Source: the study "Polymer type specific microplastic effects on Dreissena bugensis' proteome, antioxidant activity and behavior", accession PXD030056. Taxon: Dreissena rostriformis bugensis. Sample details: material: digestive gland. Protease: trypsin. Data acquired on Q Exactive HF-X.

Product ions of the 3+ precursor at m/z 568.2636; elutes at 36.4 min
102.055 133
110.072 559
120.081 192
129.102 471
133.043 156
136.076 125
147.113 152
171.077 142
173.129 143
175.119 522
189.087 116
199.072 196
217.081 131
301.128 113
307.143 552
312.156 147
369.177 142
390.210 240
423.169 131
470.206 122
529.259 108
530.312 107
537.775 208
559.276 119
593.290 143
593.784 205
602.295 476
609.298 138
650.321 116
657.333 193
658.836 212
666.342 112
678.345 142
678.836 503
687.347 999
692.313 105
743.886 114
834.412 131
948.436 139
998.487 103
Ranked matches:
1) AAIM[Oxidation]TNHGQNC[Carbamidomethyl]VAGSR	low
Observed mass: 1701.769 Da
Marked peaks: 110.072 is H immonium, 133.043 is C(cam) immonium, 175.119 is y1, 369.177 is b7-H2O++, 390.210 is y4, 948.436 is y9